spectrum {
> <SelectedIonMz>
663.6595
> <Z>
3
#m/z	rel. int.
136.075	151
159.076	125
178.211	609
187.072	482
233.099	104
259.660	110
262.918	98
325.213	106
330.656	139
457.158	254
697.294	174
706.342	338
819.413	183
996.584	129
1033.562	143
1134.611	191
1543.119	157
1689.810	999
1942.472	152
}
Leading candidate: GELPEDDVTTLLHVYC[Carbamidomethyl]K (confidence 90%)
Mods: carbamidomethylation on C16
Calculated mass: 1987.9561 Da
Precursor error: +0.3 ppm
Matched intensity: 62%
Source protein: Protein furry isoform X1 (LOC113504291, A0A7E5WQ86)
Protein positions: 3021-3037
Measured neutral mass: 1987.957 Da
Stretches of unproven order: G1-E2, P4-V8, T10-L11, H13-K17
Assignments: y5 (706.342), y6 (819.413), y8 (1033.562), y9 (1134.611), y14 (1689.810), b2 (187.072), a2 (159.076), int(PEDD) (457.158), imm(Y) (136.075)

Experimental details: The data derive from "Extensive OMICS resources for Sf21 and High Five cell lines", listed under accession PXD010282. Species listed for the study: Spodoptera frugiperda and Trichoplusia ni. Experimental condition: strain: High Five; material: cells; extract: tryptic peptides, high pH reversed-phase prefractionated; method: MaxQuant Andromeda peak list, HCD FTMS. Protease: trypsin. Where isotope peaks gave a fragment's charge, it was converted to its singly charged m/z.